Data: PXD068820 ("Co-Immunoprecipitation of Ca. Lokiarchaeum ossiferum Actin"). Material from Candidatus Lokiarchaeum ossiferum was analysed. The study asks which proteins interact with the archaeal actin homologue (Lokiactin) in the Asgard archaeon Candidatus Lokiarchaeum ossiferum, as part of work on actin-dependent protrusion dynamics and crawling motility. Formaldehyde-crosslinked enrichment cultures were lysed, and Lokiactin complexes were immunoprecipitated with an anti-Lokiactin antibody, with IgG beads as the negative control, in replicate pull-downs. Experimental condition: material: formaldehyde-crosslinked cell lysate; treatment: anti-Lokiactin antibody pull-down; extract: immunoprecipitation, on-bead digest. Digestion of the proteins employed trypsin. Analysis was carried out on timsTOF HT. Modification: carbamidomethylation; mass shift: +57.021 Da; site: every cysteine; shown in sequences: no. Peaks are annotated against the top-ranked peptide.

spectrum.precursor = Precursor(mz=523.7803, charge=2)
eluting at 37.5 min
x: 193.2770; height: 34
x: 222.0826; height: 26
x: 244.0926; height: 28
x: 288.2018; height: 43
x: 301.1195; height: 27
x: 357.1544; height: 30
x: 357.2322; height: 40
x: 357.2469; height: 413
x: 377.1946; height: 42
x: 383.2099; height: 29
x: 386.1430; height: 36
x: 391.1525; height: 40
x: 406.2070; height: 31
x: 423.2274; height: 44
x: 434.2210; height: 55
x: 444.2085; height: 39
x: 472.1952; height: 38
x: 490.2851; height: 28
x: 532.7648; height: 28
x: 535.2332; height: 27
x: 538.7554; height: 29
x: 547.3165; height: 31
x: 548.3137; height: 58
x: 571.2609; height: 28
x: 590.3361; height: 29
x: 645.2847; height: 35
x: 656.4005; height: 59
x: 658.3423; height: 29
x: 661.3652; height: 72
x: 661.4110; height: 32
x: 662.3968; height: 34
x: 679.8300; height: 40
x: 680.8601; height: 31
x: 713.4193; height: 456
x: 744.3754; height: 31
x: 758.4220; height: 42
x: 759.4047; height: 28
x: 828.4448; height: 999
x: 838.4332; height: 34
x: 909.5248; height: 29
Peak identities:
GGE internal 244.09
y3 357.25
y8-17(2+) 406.21
y6 656.40
y7 713.42
y8 828.44
Proposed peptide: AFDGGEIPIK 0.90
Chemical formula: C48H75N11O15; Calculated mass: 1045.5444 Da; Precursor mass error: +1.6 ppm; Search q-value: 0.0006; Measured neutral mass: 1045.546 Da; Order not shown by the fragments: A1-F2, G5-I7, P8-K10